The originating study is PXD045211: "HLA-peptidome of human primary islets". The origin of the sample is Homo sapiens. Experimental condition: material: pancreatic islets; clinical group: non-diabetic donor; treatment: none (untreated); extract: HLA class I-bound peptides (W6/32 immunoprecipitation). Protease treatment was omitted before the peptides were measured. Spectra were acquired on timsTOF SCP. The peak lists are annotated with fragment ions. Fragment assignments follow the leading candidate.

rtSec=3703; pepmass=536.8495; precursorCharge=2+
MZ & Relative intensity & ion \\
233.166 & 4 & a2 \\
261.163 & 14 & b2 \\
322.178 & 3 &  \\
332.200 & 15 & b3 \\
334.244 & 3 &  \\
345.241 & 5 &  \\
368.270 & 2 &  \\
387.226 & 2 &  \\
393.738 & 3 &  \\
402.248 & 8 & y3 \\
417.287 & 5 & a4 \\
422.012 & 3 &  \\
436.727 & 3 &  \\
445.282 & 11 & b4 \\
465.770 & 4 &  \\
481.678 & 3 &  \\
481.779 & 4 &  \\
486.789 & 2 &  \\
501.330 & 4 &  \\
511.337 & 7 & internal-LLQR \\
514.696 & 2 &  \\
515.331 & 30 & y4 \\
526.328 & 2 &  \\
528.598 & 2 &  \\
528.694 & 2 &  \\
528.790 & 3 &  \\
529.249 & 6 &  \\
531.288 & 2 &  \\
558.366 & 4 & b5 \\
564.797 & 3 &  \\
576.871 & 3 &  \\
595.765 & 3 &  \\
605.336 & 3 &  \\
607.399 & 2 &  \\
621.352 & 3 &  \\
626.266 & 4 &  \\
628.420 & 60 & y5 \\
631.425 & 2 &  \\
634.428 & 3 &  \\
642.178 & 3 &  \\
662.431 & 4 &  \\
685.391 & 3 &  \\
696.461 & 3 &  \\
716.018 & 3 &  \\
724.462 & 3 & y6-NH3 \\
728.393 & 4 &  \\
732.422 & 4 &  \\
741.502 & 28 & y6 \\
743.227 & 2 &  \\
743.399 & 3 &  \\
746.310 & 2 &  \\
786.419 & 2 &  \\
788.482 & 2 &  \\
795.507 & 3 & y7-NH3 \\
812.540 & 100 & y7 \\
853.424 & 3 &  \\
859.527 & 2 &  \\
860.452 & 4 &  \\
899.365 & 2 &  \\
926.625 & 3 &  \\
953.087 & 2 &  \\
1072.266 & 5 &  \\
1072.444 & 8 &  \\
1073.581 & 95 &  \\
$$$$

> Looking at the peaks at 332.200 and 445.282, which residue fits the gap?
Subtraction gives 113.082, which matches the residue mass of leucine or isoleucine (L/I) (113.084).

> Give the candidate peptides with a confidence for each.
FLAILLQRV
Match probability: 99%

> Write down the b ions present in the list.
b2, b3, b4 and b5.

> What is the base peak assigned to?
You are looking at y7 at m/z 812.540, which corresponds to the last 7 residues (AILLQRV), charge 1+.